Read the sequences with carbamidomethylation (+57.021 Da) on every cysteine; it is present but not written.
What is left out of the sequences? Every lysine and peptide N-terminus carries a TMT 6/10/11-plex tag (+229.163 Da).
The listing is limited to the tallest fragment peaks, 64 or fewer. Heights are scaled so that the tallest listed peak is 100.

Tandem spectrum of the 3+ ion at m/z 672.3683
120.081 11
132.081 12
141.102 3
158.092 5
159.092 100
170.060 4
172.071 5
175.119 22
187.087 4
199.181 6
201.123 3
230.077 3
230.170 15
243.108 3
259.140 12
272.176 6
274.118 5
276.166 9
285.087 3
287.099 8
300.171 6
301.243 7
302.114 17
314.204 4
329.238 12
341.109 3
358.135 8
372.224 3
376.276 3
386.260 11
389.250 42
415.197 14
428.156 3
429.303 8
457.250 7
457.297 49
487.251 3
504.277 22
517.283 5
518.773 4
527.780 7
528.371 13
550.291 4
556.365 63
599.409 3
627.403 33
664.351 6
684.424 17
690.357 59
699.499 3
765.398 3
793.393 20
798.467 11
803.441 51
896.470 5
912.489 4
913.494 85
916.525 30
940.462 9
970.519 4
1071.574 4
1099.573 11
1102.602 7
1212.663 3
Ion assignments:
* 175.119 = y1 +R
* 276.166 = y2 +T
* 389.250 = y3 +I
* 504.277 = y4 +D
* 690.357 = y5 +W
* 803.441 = y6 +I
* 916.525 = y7 +L
* 1102.602 = y8 +W
* 329.238 = b1 +V
* 386.260 = b2 +G
* 457.297 = b3 +A
* 556.365 = b4 +V
* 627.403 = b5 +A
* 684.424 = b6 +G
* 798.467 = b7 +N
* 913.494 = b8 +D
* 1099.573 = b9 +W
* 1212.663 = b10 +L
* 158.092 = y1-17
* 259.140 = y2-17
* 372.224 = y3-17
* 487.251 = y4-17
* 896.470 = b8-17
* 301.243 = a1
* 429.303 = a3
* 528.371 = a4
* 599.409 = a5
* 1071.574 = a9
* 172.071 = internal-GN
* 230.077 = internal-ND
* 243.108 = internal-AGN
* 272.176 = internal-WL-28
* 274.118 = internal-DW-28
* 287.099 = internal-GND
* 300.171 = internal-WL
* 302.114 = internal-DW
* 358.135 = internal-AGND
* 415.197 = internal-DWL
* 159.092 = imm. W
* 230.170 = cleaved tag
Best hit: VGAVAGNDWLIWDITR, 99%
Error: -0.4 ppm | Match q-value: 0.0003 | From protein: Nucleoporin Nup37 (NUP37, Q8NFH4) | Measured neutral mass: 2014.083 Da | Order not shown by the fragments: none

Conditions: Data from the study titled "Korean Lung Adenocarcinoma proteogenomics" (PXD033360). The origin of the sample is Homo sapiens. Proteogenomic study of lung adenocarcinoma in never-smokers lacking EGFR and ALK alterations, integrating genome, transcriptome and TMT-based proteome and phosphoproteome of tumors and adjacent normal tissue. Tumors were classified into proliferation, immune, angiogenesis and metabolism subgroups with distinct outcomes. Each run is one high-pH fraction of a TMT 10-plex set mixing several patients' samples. Cryo-pulverized tissue lysed in 8 M urea, reduced, alkylated, LysC/trypsin digested, TMT 10-plex labelled, high-pH reversed-phase fractionated (24 fractions), nanoLC C18 50 cm, 180 min gradient, Q Exactive DDA HCD. Conditions of this sample: material: lung tissue; clinical group: never-smoker lung adenocarcinoma without EGFR or ALK alteration; extract: tryptic peptides, high-pH reversed-phase fraction, global proteome; fraction: 10. Enzyme used for proteolysis: trypsin. Instrument and fragmentation method: Q Exactive, HCD.